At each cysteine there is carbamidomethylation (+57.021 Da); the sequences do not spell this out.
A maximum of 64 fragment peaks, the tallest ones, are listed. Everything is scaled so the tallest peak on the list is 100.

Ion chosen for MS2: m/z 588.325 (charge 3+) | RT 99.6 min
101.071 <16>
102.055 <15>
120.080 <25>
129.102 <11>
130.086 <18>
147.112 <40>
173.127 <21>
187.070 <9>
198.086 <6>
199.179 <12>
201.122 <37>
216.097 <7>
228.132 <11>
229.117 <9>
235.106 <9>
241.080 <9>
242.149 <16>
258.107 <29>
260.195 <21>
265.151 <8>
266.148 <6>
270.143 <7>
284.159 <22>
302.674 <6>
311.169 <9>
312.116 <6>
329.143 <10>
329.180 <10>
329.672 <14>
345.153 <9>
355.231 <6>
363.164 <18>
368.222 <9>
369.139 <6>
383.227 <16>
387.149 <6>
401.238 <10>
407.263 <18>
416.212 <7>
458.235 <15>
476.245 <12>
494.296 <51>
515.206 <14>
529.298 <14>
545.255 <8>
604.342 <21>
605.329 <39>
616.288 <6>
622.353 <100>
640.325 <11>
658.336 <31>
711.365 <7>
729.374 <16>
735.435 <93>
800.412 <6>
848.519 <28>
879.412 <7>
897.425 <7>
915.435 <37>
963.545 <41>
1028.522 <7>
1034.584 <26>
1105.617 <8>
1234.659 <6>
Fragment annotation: 147.112 (y1), 260.195 (y2), 407.263 (y3), 494.296 (y4), 622.353 (y5), 735.435 (y6), 368.222 (y6 2+), 848.519 (y7), 963.545 (y8), 1034.584 (y9), 1105.617 (y10), 1234.659 (y11), 201.122 (b2), 401.238 (b4), 529.298 (b5), 658.336 (b6), 729.374 (b7), 800.412 (b8), 915.435 (b9), 1028.522 (b10), 129.102 (y1-H2O), 130.086 (y1-NH3), 604.342 (y5-H2O), 605.329 (y5-NH3), 302.674 (y5-H2O 2+), 284.159 (b3-H2O), 383.227 (b4-H2O), 640.325 (b6-H2O), 711.365 (b7-H2O), 897.425 (b9-H2O), 173.127 (a2), 187.070 (internal-AD), 198.086 (internal-QS-H2O), 216.097 (internal-QS), 228.132 (internal-VQ), 229.117 (internal-DL), 235.106 (internal-SF), 242.149 (internal-IQ), 258.107 (internal-QE), 311.169 (internal-TVQ-H2O), 329.143 (internal-QEA), 329.180 (internal-TVQ), 345.153 (internal-QSF-H2O), 355.231 (internal-LIQ), 363.164 (internal-QSF), 387.149 (internal-EAAD), 416.212 (internal-STVQ), 476.245 (internal-IQSF), 101.071 (Q immonium), 102.055 (E immonium), 120.080 (F immonium)
Rank 1: ISTVQEAADLIQSFIK
Probability correct: 99%
Bonds covered: 13 of 15
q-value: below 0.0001
Observed mass: 1761.953 Da
Order taken from the database: I1-S2, T3-V4

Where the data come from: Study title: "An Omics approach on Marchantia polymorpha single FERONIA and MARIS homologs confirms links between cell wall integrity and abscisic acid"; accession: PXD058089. The sample analysed here came from Marchantia polymorpha. Experimental condition: run type: fraction series; material: thallus with rhizoids; pooled conditions: Tak-1, Tak-2, Mpfer-1, Mpmri-1; extract: strong cation exchange fractionation; fraction: SCX fraction 8. The proteins had been digested by trypsin. MS instrument: Q Exactive Plus | fragmentation: HCD.